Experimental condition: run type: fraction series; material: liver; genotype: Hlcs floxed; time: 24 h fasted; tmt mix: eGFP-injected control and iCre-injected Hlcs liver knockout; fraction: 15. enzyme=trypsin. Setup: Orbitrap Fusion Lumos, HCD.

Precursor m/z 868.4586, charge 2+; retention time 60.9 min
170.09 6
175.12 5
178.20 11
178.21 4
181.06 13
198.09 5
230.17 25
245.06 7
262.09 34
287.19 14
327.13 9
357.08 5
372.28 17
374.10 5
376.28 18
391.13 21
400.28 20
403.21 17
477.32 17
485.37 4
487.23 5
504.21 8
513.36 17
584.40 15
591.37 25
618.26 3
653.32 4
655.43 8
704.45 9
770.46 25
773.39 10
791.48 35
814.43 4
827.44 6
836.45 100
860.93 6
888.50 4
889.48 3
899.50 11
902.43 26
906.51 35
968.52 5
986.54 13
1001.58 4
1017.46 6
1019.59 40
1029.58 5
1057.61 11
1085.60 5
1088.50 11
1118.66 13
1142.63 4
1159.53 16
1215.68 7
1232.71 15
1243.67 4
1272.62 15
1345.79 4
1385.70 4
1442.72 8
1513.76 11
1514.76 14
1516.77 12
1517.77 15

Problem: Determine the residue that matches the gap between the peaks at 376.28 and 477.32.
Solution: The observed gap, 101.04, agrees with the residue mass of threonine (T), 101.05.

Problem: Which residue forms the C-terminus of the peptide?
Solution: That is lysine (K).

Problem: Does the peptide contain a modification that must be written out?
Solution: Yes (oxidation on M2 and a TMT 6/10/11-plex tag on K13).

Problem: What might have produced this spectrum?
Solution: NM[Oxidation]ELNVLDSLNTK[TMT6plex]
Reliability: 99%

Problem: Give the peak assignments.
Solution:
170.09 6 ?
175.12 5 ?
178.20 11 ?
178.21 4 ?
181.06 13 ?
198.09 5 b2-CH4SO
230.17 25 cleaved tag
245.06 7 b2-NH3
262.09 34 b2
287.19 14 ?
327.13 9 b3-CH4SO
357.08 5 ?
372.28 17 ?
374.10 5 b3-NH3
376.28 18 y1
391.13 21 b3
400.28 20 ?
403.21 17 ?
477.32 17 y2
485.37 4 ?
487.23 5 ?
504.21 8 b4
513.36 17 ?
584.40 15 ?
591.37 25 y3
618.26 3 b5
653.32 4 b6-CH4SO
655.43 8 ?
704.45 9 y4
770.46 25 ?
773.39 10 ?
791.48 35 y5
814.43 4 ?
827.44 6 ?
836.45 100 ?
860.93 6 ?
888.50 4 y6-H2O
889.48 3 y6-NH3
899.50 11 ?
902.43 26 ?
906.51 35 y6
968.52 5 ?
986.54 13 ?
1001.58 4 y7-H2O
1017.46 6 ?
1019.59 40 y7
1029.58 5 ?
1057.61 11 ?
1085.60 5 ?
1088.50 11 ?
1118.66 13 y8
1142.63 4 ?
1159.53 16 ?
1215.68 7 y9-NH3
1232.71 15 y9
1243.67 4 ?
1272.62 15 ?
1345.79 4 y10
1385.70 4 ?
1442.72 8 ?
1513.76 11 ?
1514.76 14 ?
1516.77 12 ?
1517.77 15 ?

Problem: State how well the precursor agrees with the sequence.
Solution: Theoretical m/z = 868.4585, thus error = +0.1 ppm.